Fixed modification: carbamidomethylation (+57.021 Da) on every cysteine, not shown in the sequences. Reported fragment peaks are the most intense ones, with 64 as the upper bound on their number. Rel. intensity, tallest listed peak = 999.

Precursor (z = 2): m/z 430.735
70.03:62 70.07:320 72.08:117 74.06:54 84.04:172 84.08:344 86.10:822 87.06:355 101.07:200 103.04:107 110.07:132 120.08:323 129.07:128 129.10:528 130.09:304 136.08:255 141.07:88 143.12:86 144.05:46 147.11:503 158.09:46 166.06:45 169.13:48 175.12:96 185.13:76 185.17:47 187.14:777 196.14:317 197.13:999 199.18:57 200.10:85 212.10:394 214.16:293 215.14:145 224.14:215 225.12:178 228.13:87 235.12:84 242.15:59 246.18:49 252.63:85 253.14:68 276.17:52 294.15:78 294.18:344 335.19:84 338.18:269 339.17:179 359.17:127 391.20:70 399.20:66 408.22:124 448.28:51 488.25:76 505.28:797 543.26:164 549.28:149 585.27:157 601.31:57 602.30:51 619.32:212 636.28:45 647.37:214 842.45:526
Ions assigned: 147.11 y1, 294.18 y2, 408.22 y3, 505.28 y4, 253.14 y4²⁺, 619.32 y5, 242.15 b2, 129.10 y1-H2O, 130.09 y1-NH3, 276.17 y2-H2O, 391.20 y3-NH3, 488.25 y4-NH3, 602.30 y5-NH3, 224.14 b2-H2O, 225.12 b2-NH3, 338.18 b3-H2O, 339.17 b3-NH3, 549.28 b5-H2O, 101.07 a1, 214.16 a2, 212.10 int NP, 228.13 int LN, 359.17 int PNF, 70.07 Imm-P, 84.04 Imm-Q-NH3, 84.08 Imm-K-NH3, 86.10 Imm-L/I, 87.06 Imm-N, 120.08 Imm-F
Candidate: QLNPNFK
Chance of being right: 99%
Monoisotopic mass: 859.4552 Da | Share of listed intensity explained: 58% | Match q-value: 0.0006 | From protein: Asparagine--tRNA ligase, cytoplasmic (DED81, P38707)

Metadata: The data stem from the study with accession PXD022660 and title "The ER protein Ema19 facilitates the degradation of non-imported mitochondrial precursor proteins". Species in the dataset: Chlamydomonas reinhardtii and Saccharomyces cerevisiae. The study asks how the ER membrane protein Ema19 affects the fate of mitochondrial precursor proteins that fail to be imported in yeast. Recorded for this sample: material: cell lysate; medium: full medium with 2% glucose; extract: GFP-Trap co-immunoprecipitation, on-bead tryptic digest. Digestion: trypsin. Mass spectrometer used: Q Exactive HF. Where isotope peaks gave a fragment's charge, it was converted to its singly charged m/z.